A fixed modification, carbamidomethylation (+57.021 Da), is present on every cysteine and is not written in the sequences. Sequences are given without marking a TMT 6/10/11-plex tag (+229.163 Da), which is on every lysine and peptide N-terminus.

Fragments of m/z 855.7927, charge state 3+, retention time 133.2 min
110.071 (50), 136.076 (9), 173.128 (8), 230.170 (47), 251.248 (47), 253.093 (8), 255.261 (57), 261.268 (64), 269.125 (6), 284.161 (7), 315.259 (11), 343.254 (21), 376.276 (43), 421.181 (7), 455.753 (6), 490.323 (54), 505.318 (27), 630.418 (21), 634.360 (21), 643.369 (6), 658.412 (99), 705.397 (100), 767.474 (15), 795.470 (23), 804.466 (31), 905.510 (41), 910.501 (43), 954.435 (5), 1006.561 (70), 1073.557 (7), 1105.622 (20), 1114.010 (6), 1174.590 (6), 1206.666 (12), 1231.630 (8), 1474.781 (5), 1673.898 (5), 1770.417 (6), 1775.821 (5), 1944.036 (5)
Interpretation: LFPAHDYTGQTVTTVAEEK
Match probability: 99%
Molecular formula: C110[13C]8H183N25[15N]2O36 | Theoretical neutral mass: 2564.3528 Da | Error: +1.3 ppm | Bond coverage: 16 of 18 | Protein's organism: Mytilus galloprovincialis | Residues whose order the peaks leave open: P3-A4, T8-G9
Annotated peaks: immonium H = 110.071 | immonium Y = 136.076 | intact tag = 230.170 | internal-HD = 253.093 | a1 = 315.259 | b1 = 343.254 | y1 = 376.276 | internal-PAHD = 421.181 | b6++ = 455.753 | b2 = 490.323 | y2 = 505.318 | a4 = 630.418 | y3 = 634.360 | b4 = 658.412 | y4 = 705.397 | a5 = 767.474 | b5 = 795.470 | y5 = 804.466 | y6 = 905.510 | b6 = 910.501 | y7 = 1006.561 | b7 = 1073.557 | y8 = 1105.622 | y9 = 1206.666 | b9 = 1231.630 | y12-H2O = 1474.781

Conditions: The material is from Mytilus galloprovincialis. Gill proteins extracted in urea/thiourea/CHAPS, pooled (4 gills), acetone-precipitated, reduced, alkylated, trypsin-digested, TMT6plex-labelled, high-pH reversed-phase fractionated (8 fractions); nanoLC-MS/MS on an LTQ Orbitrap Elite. Sample details: run type: fraction series; material: gills; mixed conditions: control, solvent control (acetone) and TDCPP 10 µg/L at 7 and 28 days; extract: high pH reversed-phase peptide fraction; fraction: fraction 4. Digested with trypsin. Instrument for these spectra: LTQ Orbitrap Elite.